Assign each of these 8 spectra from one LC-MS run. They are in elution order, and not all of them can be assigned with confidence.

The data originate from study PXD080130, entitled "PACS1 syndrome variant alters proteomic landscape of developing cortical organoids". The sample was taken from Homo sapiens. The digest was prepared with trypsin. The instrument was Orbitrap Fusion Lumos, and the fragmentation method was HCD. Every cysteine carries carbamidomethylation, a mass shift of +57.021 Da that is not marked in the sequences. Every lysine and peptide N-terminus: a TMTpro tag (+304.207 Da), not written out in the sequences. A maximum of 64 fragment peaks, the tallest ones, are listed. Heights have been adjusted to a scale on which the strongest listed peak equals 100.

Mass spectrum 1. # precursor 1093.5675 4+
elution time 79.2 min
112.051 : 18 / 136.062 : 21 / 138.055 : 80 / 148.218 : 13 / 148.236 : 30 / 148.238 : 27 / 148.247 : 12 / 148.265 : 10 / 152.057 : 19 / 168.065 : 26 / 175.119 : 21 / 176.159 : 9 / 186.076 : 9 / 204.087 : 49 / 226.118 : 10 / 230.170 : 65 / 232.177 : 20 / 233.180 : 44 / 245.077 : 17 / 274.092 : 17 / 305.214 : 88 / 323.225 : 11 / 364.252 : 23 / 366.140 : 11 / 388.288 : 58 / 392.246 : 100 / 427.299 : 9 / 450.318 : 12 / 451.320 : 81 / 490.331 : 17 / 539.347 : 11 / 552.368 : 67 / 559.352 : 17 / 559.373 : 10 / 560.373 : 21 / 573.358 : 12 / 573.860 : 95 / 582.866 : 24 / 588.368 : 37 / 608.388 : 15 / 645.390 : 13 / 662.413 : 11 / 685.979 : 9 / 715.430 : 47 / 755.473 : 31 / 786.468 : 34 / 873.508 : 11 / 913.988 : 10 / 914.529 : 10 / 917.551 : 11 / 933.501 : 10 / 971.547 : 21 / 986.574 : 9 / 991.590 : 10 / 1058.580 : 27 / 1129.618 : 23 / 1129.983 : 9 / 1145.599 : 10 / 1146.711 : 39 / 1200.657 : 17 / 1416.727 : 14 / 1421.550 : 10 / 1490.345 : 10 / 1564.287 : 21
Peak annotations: 451.320 y1 +K | 552.368 y2 +T | 715.430 y3 +Y | 786.468 y4 +A | 914.529 y6 +GA | 971.547 y7 +G | 1058.580 y8 +S | 1129.618 y9 +A | 1200.657 y10 +A | 1416.727 y12 +ES | 1564.287 y26(2+) | 392.246 b1 +S | 588.368 b3 +PV | 645.390 b4 +G | 539.347 b5(2+) +K | 1146.711 b6-H3PO4 | 573.860 b6-H3PO4(2+) | 364.252 a1 | 560.373 a3 | 490.331 int. GK | 305.214 whole tag
Suggested sequence: SPVGKS[+79.9663]PPSTGSTYGSSQKEESAASGGAAYTK
Confidence: 85%
Could also be: something unlisted, probability 15%
Monoisotopic mass: 4370.2425 Da
Matched intensity: 49%

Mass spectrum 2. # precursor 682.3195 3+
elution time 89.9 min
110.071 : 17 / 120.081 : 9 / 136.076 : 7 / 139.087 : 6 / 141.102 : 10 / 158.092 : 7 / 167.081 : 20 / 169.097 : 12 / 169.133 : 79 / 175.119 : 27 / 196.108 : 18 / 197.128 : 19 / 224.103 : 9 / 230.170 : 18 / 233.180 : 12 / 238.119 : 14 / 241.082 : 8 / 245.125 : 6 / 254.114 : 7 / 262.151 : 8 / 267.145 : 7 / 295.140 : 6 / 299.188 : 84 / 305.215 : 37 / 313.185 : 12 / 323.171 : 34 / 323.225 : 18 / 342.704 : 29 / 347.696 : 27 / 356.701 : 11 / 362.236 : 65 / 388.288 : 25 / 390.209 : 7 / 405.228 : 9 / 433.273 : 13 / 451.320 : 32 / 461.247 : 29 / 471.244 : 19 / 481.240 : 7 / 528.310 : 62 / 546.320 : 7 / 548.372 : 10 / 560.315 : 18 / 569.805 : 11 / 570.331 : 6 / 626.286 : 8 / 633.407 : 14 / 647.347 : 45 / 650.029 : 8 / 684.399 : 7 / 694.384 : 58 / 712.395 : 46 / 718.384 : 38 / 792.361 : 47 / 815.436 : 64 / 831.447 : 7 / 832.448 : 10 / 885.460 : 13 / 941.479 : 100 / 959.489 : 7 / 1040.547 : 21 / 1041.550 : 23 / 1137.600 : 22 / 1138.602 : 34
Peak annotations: 175.119 y1 +R | 262.151 y2 +S | 390.209 y3 +Q | 461.247 y4 +A | 560.315 y5 +V | 647.347 y6 +S | 718.384 y7 +A | 815.436 y8 +P | 362.236 b1 +G | 626.286 b3 +PS[+79.9663] | 158.092 y1-NH3 | 245.125 y2-NH3 | 941.479 y10-H3PO4 | 471.244 y10-H3PO4(2+) | 1040.547 y11-H3PO4 | 1137.600 y12-H3PO4 | 528.310 b3-H3PO4 | 712.395 b5-H3PO4 | 792.361 b5-H2O | 141.102 int. PA-CO | 169.097 int. PA | 169.133 int. PV-CO | 197.128 int. PV | 305.215 whole tag | 1041.550 y11-H3PO4 M+1
Suggested sequence: GPS[+79.9663]PSPVGS[+79.9663]PASVAQSR
Confidence: 98%
Monoisotopic mass: 2043.9352 Da
Matched intensity: 56%

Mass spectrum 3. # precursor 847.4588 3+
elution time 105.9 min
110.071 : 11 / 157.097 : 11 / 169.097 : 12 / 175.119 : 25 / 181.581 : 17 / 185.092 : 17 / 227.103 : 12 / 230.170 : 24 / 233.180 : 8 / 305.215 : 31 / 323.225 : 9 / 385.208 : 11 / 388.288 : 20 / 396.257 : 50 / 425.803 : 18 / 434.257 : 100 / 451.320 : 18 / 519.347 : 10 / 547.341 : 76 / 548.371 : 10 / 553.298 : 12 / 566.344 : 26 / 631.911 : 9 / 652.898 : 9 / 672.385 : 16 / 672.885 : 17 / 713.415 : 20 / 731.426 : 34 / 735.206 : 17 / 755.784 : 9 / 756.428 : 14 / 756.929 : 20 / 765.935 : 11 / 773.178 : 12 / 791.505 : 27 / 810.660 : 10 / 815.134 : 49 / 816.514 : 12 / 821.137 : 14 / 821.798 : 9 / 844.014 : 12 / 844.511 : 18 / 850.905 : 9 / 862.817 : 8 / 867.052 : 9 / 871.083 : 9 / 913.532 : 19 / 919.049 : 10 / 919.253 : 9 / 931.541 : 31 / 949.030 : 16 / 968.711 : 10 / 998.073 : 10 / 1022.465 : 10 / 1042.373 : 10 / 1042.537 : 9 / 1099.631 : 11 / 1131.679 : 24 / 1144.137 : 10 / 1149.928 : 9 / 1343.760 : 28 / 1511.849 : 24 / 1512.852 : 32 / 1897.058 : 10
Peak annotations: 175.119 y1 +R | 791.505 y4 +PSK | 396.257 y4(2+) | 434.257 b1 +E | 547.341 b2 +L | 731.426 b4 +PS | 844.511 b5 +L | 931.541 b6 +S | 1099.631 b8 +PA | 1131.679 y8-H3PO4 | 566.344 y8-H3PO4(2+) | 1343.760 y10-H3PO4 | 672.385 y10-H3PO4(2+) | 1511.849 y12-H3PO4 | 756.428 y12-H3PO4(2+) | 713.415 b4-H2O | 913.532 b6-H2O | 519.347 a2 | 816.514 a5 | 157.097 int. PS-CO | 169.097 int. PA | 185.092 int. PS | 385.208 int. PSLS | 553.298 int. PSLSPA | 305.215 whole tag | 672.885 y10-H3PO4(2+) M+1 | 756.929 y12-H3PO4(2+) M+1 | 1512.852 y12-H3PO4 M+1
Suggested sequence: ELPSLSPAPDTGLS[+79.9663]PSKR
Confidence: 95%
Could also be: ELPSLSPAPDT[+79.9663]GLSPSKR, probability 5%
The site of the modification is ambiguous.
Monoisotopic mass: 2539.3544 Da
Matched intensity: 62%

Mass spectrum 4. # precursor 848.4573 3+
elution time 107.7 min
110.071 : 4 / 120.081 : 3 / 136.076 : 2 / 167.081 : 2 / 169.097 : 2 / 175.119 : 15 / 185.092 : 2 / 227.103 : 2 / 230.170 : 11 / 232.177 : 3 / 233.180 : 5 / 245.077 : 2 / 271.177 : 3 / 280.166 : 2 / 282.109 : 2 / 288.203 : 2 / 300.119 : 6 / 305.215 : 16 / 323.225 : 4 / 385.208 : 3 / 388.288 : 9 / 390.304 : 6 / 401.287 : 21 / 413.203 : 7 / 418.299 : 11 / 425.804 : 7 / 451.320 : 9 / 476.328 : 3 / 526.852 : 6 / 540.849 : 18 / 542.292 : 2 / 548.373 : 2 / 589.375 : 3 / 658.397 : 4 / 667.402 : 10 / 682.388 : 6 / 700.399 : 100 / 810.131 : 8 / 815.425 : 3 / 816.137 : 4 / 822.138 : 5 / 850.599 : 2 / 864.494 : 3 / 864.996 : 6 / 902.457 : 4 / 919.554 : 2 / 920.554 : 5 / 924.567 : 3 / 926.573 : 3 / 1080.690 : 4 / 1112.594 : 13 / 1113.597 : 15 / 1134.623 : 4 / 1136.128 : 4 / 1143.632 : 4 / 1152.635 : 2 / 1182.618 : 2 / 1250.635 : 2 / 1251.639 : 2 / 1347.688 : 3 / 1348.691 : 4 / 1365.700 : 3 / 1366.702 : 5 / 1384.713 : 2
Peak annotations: 175.119 y1 +R | 288.203 y2 +I | 401.287 y3 +I | 700.399 y6 +PSD | 815.425 y7 +D | 902.457 y8 +S | 1112.594 y10 +PL | 418.299 b1 +I | 850.599 b2 +K | 425.804 b2(2+) | 476.328 b3(2+) +T | 1080.690 b4 +E | 540.849 b4(2+) | 589.375 b5(2+) +P | 271.177 y2-NH3 | 682.388 y6-H2O | 1365.700 y13-H3PO4 | 667.402 b7-H3PO4(2+) | 390.304 a1 | 167.081 int. PS-H2O | 185.092 int. PS | 227.103 int. EP | 282.109 int. SDP-H2O | 300.119 int. SDP | 413.203 int. PLSD | 305.215 whole tag | 1113.597 y10 M+1
Suggested sequence: IKTEPSS[+79.9663]PLSDPSDIIR
Confidence: 90%
Could also be: IKTEPS[+79.9663]SPLSDPSDIIR, probability 10%
The site of the modification is ambiguous.
Monoisotopic mass: 2542.3541 Da
Matched intensity: 66%

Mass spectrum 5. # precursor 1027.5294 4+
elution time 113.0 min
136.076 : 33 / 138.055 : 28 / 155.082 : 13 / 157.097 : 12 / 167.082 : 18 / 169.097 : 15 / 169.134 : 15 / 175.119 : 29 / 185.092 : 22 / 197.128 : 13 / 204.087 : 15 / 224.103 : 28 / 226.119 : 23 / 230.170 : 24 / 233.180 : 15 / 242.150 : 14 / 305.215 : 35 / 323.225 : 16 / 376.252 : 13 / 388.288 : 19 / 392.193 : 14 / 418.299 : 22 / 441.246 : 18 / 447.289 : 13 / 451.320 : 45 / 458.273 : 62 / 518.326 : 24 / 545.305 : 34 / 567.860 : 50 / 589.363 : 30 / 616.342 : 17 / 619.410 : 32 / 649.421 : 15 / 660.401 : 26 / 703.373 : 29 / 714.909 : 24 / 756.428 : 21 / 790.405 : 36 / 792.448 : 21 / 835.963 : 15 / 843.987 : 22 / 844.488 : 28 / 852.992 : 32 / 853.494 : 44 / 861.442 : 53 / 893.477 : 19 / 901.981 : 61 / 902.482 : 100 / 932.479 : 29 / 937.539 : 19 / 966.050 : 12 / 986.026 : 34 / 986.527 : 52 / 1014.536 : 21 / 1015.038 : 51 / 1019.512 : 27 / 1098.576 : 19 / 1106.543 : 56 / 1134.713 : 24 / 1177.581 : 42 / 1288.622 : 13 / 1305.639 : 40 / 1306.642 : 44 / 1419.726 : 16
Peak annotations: 175.119 y1 +R | 458.273 y4 +PVS | 545.305 y5 +S | 616.342 y6 +A | 703.373 y7 +S | 790.405 y8 +S | 861.442 y9 +A | 932.479 y10 +A | 1019.512 y11 +S | 1106.543 y12 +S | 1177.581 y13 +A | 1305.639 y14 +Q | 418.299 b1 +I | 714.909 b7(2+) | 901.981 b11(2+) | 986.026 b13(2+) +PA | 1014.536 b14(2+) +G | 441.246 y4-NH3 | 1288.622 y14-NH3 | 1134.713 b5-H3PO4 | 567.860 b5-H3PO4(2+) | 756.428 b8-H2O(2+) | 852.992 b11-H3PO4(2+) | 155.082 int. GP | 157.097 int. PS-CO | 167.082 int. PS-H2O | 169.097 int. PA | 169.134 int. PV-CO | 185.092 int. PS | 197.128 int. PV | 226.119 int. PAG | 242.150 int. LQ | 136.076 imm. Y | 305.215 whole tag | 853.494 b11-H3PO4(2+) M+1 | 902.482 b11(2+) M+1 | 986.527 b13(2+) M+1 | 1306.642 y14 M+1
Suggested sequence: INKTS[+79.9663]PVTASDPAGPSYAAATLQASSAASSASPVSR
Confidence: 85%
Could also be: INKT[+79.9663]SPVTASDPAGPSYAAATLQASSAASSASPVSR, probability 15%
The site of the modification is ambiguous.
Monoisotopic mass: 4106.0818 Da
Matched intensity: 68%

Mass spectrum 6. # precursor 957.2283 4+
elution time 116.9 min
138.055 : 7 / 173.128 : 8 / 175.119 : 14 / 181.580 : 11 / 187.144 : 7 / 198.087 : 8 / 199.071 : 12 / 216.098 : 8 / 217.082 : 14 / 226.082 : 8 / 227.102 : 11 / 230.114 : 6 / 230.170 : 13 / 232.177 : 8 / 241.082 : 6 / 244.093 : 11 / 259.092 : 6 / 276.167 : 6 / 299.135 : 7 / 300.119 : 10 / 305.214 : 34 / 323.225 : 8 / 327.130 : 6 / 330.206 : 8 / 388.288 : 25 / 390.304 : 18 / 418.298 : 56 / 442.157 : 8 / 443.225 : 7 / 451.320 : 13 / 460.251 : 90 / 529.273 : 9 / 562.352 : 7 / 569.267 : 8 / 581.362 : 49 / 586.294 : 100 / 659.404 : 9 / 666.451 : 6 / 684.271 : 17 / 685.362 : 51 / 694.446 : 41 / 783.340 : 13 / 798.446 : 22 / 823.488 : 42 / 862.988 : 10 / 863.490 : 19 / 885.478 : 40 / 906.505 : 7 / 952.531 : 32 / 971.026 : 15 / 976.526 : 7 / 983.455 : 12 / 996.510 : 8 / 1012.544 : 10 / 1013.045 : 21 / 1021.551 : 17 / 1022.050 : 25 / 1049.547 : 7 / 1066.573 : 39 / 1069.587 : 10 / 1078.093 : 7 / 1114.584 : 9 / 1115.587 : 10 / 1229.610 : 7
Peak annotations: 175.119 y1 +R | 276.167 y2 +T | 460.251 y4 +PS | 684.271 y6 +GS[+79.9663] | 783.340 y7 +V | 983.455 y9 +SL | 418.298 b1 +I | 581.362 b2 +Y | 694.446 b3 +L | 823.488 b4 +E | 952.531 b5 +E | 1066.573 b6 +N | 862.988 b9(2+) +PEK | 906.505 b10(2+) +S | 971.026 b11(2+) +E | 1021.551 b12(2+) +T | 1078.093 b13(2+) +I | 443.225 y4-NH3 | 529.273 y5-H3PO4 | 586.294 y6-H3PO4 | 685.362 y7-H3PO4 | 798.446 y8-H3PO4 | 885.478 y9-H3PO4 | 1114.584 y11-H3PO4 | 1229.610 y12-H3PO4 | 1049.547 b6-NH3 | 1012.544 b12-H2O(2+) | 1013.045 b12-NH3(2+) | 1069.587 b13-NH3(2+) | 390.304 a1 | 666.451 a3 | 198.087 int. QS-H2O | 199.071 int. SE-H2O | 216.098 int. QS | 217.082 int. SE | 226.082 int. EN-H2O | 227.102 int. PE | 230.114 int. TQ | 241.082 int. EE-H2O | 244.093 int. EN | 259.092 int. EE | 562.352 int. EK | 659.404 int. PEK | 976.526 int. PEKSET | 305.214 whole tag | 863.490 b9(2+) M+1 | 1022.050 b12(2+) M+1 | 1115.587 y11-H3PO4 M+1
Suggested sequence: IYLEENPEKSETIQDTDTQSLVGS[+79.9663]PSTR
Confidence: 99%
Monoisotopic mass: 3824.8854 Da
Matched intensity: 86%

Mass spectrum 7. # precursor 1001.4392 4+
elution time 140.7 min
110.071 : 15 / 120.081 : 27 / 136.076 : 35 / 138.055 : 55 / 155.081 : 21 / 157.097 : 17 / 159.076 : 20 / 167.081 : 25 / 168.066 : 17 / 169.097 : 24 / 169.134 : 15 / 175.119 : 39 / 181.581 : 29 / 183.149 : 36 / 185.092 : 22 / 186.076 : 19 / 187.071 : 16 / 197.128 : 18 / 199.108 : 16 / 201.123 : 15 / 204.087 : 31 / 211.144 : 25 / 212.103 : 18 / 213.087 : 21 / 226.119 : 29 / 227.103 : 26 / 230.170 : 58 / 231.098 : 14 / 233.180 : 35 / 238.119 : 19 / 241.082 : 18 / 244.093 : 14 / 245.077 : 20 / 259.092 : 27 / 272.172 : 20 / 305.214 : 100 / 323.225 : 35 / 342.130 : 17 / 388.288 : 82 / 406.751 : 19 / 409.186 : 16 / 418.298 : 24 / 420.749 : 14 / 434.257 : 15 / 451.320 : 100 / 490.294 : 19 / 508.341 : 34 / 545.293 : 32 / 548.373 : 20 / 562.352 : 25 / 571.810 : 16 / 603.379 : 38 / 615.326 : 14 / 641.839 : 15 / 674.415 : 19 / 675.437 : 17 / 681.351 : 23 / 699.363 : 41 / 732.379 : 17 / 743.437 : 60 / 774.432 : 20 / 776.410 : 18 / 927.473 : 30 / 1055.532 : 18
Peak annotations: 175.119 y1 +R | 409.186 y3 +M[+15.9949]S | 699.363 b4 | 927.473 b6 +LD | 1055.532 b7 +Q | 681.351 b4-H2O | 120.081 imm. F | 136.076 imm. Y | 305.214 whole tag
Suggested sequence: GYSSLDQS[+79.9663]PDEKPLVALDTDS[+79.9663]DDDFDM[+15.9949]SR
Confidence: 30%
Could also be: GYSSLDQS[+79.9663]PDEKPLVALDT[+79.9663]DSDDDFDM[+15.9949]SR, probability 25%; something unlisted, probability 45%
The site of the modification is ambiguous.

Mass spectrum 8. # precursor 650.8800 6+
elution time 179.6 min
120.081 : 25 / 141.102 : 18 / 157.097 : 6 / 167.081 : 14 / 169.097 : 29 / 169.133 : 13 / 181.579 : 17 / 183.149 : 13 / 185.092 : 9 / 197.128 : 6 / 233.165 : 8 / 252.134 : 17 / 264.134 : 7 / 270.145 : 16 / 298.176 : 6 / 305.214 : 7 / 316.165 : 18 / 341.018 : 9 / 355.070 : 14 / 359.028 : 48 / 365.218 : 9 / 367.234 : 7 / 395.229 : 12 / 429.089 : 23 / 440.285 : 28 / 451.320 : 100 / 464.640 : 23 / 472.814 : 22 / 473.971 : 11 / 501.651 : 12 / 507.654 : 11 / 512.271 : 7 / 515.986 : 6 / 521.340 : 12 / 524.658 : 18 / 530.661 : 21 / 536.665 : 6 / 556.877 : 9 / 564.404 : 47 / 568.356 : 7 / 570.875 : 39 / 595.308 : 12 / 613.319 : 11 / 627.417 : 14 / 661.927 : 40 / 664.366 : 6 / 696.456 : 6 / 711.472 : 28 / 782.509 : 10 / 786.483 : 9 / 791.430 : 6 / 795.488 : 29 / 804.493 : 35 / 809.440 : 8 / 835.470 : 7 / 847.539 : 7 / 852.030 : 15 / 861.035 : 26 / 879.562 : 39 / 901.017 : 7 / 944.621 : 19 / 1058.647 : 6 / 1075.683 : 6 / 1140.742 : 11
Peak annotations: 451.320 y1 +K | 564.404 y2 +L | 711.472 y3 +F | 782.509 y4 +A | 879.562 y5 +P | 440.285 y5(2+) | 1075.683 y7 +PV | 944.621 b6 | 472.814 b6(2+) | 521.340 b7(2+) +P | 1140.742 b8 +V | 570.875 b8(2+) | 627.417 b9(2+) +L | 1058.647 y7-NH3 | 661.927 b10-H3PO4(2+) | 804.493 b13-H3PO4(2+) | 861.035 b14-H3PO4(2+) | 901.017 b14-H2O(2+) | 141.102 int. PA-CO | 157.097 int. PS-CO | 167.081 int. PS-H2O | 169.097 int. PA | 169.133 int. PV-CO | 185.092 int. PS | 197.128 int. PV | 252.134 int. PAT-H2O | 270.145 int. PAT | 298.176 int. SLP | 316.165 int. PAF | 365.218 int. PVPA | 395.229 int. LPSP | 512.271 int. PATLE | 613.319 int. PATLET | 120.081 imm. F | 305.214 whole tag
Suggested sequence: RLGSLLPVLS[+79.9663]PTSLPSPLPATLETPVPAFLK
Confidence: 85%
Could also be: something unlisted, probability 15%
Monoisotopic mass: 3899.2438 Da
Matched intensity: 66%